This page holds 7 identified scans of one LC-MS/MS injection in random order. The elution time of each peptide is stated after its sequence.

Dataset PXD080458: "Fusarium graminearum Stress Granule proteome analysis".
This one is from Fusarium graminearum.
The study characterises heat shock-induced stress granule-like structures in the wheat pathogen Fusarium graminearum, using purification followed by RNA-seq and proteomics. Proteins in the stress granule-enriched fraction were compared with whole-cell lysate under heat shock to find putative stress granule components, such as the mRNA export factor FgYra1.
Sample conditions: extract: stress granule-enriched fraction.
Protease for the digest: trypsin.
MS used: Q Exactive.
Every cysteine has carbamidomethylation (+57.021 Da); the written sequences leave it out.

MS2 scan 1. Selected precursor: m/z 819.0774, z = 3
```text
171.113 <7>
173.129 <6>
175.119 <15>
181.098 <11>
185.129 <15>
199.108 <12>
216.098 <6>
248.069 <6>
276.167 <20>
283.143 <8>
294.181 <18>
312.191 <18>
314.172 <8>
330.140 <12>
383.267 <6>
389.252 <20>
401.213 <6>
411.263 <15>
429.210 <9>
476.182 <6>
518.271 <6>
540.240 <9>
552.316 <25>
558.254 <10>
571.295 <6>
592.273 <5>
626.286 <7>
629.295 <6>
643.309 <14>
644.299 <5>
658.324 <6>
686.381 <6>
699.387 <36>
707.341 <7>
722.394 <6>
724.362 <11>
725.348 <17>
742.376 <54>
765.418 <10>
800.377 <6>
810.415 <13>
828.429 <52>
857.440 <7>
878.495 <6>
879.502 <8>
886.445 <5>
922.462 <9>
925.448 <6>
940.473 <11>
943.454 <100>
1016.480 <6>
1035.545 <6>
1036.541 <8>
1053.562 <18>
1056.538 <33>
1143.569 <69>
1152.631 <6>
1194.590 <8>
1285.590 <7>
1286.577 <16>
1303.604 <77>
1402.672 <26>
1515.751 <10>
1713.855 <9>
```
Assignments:
943.454: y7
1303.604: y10
1143.569: y9
742.376: b7
828.429: y6
699.387: y5
1056.538: y8
1402.672: y11
552.316: y4
276.167: y2
389.252: y3
312.191: PTL internal
1053.562: b10
294.181: PTL-H2O internal
725.348: b7-NH3
1286.577: y10-NH3
185.129: b2
175.119: y1
411.263: VPTL internal
643.309: b6
810.415: y6-H2O
199.108: PT internal
330.140: SQN internal
724.362: b7-H2O
181.098: PT-H2O internal
940.473: b9
1515.751: y12
922.462: b9-H2O
1713.855: y14
429.210: SQNV internal
1036.541: b10-NH3
314.172: b3
626.286: b6-NH3
1285.590: y10-H2O
171.113: PT-CO internal
216.098: SQ internal
1152.631: b11
571.295: PTLVC internal
658.324: PTLVCS internal
476.182: CSID internal
1035.545: b10-H2O
925.448: y7-H2O
248.069: CS internal
Leading candidate: ALESQNVPTLVCSIDEFYLTR
Probability correct: 99%
Eluted at 67.3 min

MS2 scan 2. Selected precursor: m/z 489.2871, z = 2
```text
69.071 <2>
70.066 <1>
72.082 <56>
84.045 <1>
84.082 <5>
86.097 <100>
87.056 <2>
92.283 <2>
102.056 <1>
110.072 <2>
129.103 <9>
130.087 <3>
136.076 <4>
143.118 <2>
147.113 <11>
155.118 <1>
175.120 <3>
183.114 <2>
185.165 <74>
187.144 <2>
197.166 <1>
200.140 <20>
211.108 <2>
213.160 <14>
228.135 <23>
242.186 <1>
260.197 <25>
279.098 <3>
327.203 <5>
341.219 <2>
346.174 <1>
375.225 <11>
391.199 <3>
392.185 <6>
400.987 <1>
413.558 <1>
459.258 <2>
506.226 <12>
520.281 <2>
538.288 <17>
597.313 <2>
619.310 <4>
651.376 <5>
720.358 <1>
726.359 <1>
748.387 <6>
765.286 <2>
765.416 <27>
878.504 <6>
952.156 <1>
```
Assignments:
86.097: immonium L/I
185.165: a2
72.082: immonium V
765.416: y6
260.197: y2
228.135: IN internal
200.140: IN-CO internal
538.288: y4
213.160: b2
506.226: NIYD internal
147.113: y1
375.225: y3
129.103: y1-H2O
392.185: IYD internal
878.504: y7
748.387: y6-NH3
651.376: y5
327.203: b3
84.082: immonium K-NH3
136.076: immonium Y
391.199: NIY internal
279.098: YD internal
130.087: y1-NH3
341.219: INI internal
520.281: y4-H2O
87.056: immonium N
242.186: y2-H2O
Leading candidate: VINIYDLK
Probability correct: 99%
Eluted at 43.8 min

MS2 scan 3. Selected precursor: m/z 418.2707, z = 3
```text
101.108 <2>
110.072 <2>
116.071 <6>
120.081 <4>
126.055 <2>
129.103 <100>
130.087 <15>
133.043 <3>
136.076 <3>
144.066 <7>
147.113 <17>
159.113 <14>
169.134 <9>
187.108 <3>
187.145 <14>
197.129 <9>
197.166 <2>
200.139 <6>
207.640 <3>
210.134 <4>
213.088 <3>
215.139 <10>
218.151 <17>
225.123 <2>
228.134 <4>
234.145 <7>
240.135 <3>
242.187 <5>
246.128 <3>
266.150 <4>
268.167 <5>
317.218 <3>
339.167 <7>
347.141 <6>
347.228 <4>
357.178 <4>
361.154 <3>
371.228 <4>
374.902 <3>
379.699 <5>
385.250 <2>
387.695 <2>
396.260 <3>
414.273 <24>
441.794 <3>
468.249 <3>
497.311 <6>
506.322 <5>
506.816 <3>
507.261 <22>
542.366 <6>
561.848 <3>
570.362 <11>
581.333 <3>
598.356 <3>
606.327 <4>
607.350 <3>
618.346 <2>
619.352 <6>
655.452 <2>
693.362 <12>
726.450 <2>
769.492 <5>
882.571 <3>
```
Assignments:
129.103: y1-H2O
414.273: y4
218.151: y2
147.113: y1
130.087: y1-NH3
159.113: y3 2+
570.362: y10 2+
234.145: b4-NH3 2+
339.167: ELN-H2O internal
542.366: y5
497.311: y9-H2O 2+
200.139: y2-H2O
769.492: y7
268.167: PVA internal
242.187: b2
357.178: ELN internal
371.228: b3
207.640: y4 2+
882.571: y8
598.356: b5
396.260: y4-H2O
581.333: b5-NH3
561.848: y10-NH3 2+
441.794: y8 2+
317.218: y3
385.250: y7 2+
101.108: immonium K
655.452: y6
Leading candidate: LKELNLKPVAK
Probability correct: 99%
Eluted at 26.7 min

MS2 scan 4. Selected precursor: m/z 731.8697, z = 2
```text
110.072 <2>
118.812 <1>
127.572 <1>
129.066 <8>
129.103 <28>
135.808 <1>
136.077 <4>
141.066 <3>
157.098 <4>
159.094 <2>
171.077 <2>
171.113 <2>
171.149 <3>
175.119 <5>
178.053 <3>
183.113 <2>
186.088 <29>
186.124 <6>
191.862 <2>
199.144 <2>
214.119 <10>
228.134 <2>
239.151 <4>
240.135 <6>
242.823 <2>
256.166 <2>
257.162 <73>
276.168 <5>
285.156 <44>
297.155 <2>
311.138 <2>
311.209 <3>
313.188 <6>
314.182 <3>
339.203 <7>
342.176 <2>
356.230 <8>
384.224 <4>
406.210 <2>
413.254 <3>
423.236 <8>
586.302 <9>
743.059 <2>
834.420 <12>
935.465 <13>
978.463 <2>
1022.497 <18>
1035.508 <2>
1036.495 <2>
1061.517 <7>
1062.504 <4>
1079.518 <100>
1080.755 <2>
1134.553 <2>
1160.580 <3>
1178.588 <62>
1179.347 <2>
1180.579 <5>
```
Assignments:
1079.518: y9
257.162: a4
1178.588: y10
285.156: b4
186.088: b3
129.103: GV-CO internal
1022.497: y8
935.465: y7
834.420: y6
214.119: GGV internal
586.302: y4
356.230: a5
129.066: b2
423.236: y3
1061.517: y9-H2O
313.188: GGVV internal
175.119: y1
276.168: y2
384.224: b5
157.098: GV internal
136.077: immonium Y
171.149: VV-CO internal
1160.580: y10-H2O
256.166: GVV internal
406.210: y3-NH3
311.138: FY internal
199.144: VV internal
Leading candidate: AGGVVGSTTFYFTR
Probability correct: 99%
Eluted at 46.2 min

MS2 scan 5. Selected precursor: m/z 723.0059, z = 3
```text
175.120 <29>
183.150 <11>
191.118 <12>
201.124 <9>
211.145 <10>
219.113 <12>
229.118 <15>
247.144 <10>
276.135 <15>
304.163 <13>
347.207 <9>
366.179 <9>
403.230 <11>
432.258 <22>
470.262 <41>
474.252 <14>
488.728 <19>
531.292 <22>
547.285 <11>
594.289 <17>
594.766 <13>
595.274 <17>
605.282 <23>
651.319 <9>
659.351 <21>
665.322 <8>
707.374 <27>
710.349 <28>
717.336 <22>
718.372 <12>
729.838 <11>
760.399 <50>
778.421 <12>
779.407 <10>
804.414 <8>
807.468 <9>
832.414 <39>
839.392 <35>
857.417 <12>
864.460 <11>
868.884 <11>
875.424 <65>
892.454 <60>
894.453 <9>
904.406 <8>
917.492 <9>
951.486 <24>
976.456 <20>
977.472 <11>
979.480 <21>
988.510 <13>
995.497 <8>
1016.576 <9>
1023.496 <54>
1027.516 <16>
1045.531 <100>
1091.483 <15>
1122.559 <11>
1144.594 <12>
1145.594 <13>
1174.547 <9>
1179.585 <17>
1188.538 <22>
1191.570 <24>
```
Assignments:
832.414: b6
839.392: y7
175.120: y1
710.349: y6
1191.570: b9
951.486: a7
605.282: b4
1188.538: y10
432.258: y4
717.336: p-NH3 3+
979.480: b7
976.456: y8
488.728: y8 2+
1091.483: y9
594.766: y10 2+
718.372: b5
547.285: y5
1174.547: b9-NH3
804.414: a6
Leading candidate: RFWDLNFPDHEYDAVSR
Probability correct: 99%
Eluted at 49.4 min

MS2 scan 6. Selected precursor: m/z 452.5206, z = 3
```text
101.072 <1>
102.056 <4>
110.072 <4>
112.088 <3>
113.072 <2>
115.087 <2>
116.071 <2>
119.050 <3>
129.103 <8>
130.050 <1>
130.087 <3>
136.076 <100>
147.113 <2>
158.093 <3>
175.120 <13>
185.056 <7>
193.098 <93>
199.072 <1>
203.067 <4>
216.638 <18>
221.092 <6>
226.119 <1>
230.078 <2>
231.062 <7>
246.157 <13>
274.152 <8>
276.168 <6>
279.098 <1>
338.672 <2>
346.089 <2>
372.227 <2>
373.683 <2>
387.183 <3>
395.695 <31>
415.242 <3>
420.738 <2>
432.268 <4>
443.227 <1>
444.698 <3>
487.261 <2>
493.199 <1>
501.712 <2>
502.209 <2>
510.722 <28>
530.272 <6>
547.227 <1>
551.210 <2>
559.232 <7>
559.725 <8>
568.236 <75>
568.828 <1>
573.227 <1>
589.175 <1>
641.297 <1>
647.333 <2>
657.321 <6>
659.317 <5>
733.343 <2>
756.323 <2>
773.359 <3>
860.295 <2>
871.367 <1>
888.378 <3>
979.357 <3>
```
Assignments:
136.076: immonium Y
193.098: a2
568.236: y9 2+
395.695: y6 2+
510.722: y8 2+
216.638: y3 2+
175.120: y1
274.152: y4 2+
559.725: y9-NH3 2+
231.062: DD internal
559.232: y9-H2O 2+
530.272: y4-NH3
221.092: b2
276.168: y2
659.317: y5-NH3
203.067: DD-CO internal
432.268: y3
102.056: immonium E
773.359: y6-NH3
444.698: y7-NH3 2+
387.183: y6-NH3 2+
158.093: y1-NH3
415.242: y3-NH3
112.088: immonium R-NH3
888.378: y7-NH3
502.209: y8-NH3 2+
346.089: DDD internal
338.672: y5 2+
501.712: y8-H2O 2+
230.078: DN internal
279.098: YD internal
Leading candidate: GYDDDNEDRTR
Probability correct: 99%
Eluted at 10.3 min

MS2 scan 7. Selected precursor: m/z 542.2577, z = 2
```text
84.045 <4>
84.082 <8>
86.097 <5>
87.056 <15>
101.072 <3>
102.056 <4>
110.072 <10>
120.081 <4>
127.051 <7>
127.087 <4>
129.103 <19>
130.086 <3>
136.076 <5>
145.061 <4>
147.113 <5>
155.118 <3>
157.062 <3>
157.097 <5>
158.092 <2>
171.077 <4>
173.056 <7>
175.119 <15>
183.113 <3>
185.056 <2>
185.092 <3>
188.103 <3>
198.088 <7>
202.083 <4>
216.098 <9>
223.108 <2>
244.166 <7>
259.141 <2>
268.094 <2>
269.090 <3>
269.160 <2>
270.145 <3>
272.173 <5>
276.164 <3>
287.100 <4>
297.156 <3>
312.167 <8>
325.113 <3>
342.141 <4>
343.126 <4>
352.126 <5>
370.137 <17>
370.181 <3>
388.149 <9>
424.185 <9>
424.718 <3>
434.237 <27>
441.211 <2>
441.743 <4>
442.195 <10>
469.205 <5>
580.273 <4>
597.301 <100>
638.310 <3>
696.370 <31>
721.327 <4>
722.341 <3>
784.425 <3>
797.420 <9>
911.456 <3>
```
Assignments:
597.301: y5
696.370: y6
434.237: y4
370.137: b4-H2O
175.119: y1
87.056: immonium N
797.420: y7
388.149: b4
216.098: NT internal
173.056: b2
198.088: NT-H2O internal
469.205: b5-H2O
136.076: immonium Y
145.061: a2
287.100: b3
580.273: y5-NH3
276.164: y2
911.456: y8
188.103: NT-CO internal
269.090: b3-H2O
158.092: y1-NH3
259.141: y2-NH3
Leading candidate: GDNTVYGTTR
Probability correct: 99%
Eluted at 16.1 min